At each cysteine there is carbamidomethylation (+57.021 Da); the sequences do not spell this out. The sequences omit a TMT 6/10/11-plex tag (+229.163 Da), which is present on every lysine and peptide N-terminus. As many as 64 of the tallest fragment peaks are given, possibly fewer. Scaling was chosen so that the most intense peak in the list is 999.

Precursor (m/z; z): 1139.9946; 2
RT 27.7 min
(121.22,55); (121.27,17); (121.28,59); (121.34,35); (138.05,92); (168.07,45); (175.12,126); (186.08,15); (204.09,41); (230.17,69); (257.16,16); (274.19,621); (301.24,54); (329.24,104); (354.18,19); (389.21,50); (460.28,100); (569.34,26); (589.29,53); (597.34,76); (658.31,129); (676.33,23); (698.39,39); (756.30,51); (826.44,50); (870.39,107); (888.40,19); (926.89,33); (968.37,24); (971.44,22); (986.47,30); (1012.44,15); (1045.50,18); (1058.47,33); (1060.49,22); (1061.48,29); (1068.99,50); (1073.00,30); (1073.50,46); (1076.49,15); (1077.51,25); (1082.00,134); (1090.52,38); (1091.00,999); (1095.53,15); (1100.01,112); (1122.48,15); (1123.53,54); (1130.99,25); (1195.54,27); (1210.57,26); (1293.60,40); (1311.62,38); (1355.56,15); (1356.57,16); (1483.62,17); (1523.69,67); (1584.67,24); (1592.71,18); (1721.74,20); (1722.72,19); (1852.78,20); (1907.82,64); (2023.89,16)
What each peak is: 175.12 [y1 +R], 274.19 [y2 +V], 389.21 [y3 +D], 589.29 [y5 +AE], 968.37 [y8 +PDS(+79.97)], 329.24 [b1 +V], 460.28 [b2 +M], 597.34 [b3 +H], 698.39 [b4 +T], 826.44 [b5 +Q], 986.47 [b6 +C], 1123.53 [b7 +H], 1210.57 [b8 +S], 1311.62 [b9 +T], 1523.69 [b11 +PD], 257.16 [y2-NH3], 658.31 [y6-H3PO4], 870.39 [y8-H3PO4], 971.44 [y9-H3PO4], 1058.47 [y10-H3PO4], 1195.54 [y11-H3PO4], 1355.56 [y12-H3PO4], 1483.62 [y13-H3PO4], 1584.67 [y14-H3PO4], 1721.74 [y15-H3PO4], 1852.78 [y16-H3PO4], 926.89 [y16-H3PO4^2+], 1293.60 [b9-H2O], 1592.71 [b12-H3PO4], 1907.82 [b15-H3PO4], 301.24 [a1], 569.34 [a3], 1095.53 [a7], 1091.00 [parent-H3PO4^2+], 1130.99 [parent-H2O^2+], 230.17 [whole tag], 1356.57 [y12-H3PO4 iso1]
Rank 1: VMHTQCHSTPDS(+79.97)AEDVR
Posterior probability: 0.99
Mods: phosphorylation on S12; Molecular formula: C86[13C]4H145N27[15N]O35PS2; Calculated mass: 2277.9711 Da; Precursor mass error: +1.6 ppm; Share of listed intensity explained: 75%; Protein match: Alpha-2-HS-glycoprotein (Ahsg, P29699); Position in protein: 127-143; Organism: Mus musculus; Observed mass: 2277.975 Da; Residues whose order the peaks leave open: P10-D11, A13-E14

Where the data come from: Species sampled: Mus musculus. The sample: material: liver; extract: phosphopeptides (IMAC enrichment). Proteins were subjected to digestion with trypsin. Setup: Q Exactive Plus, HCD.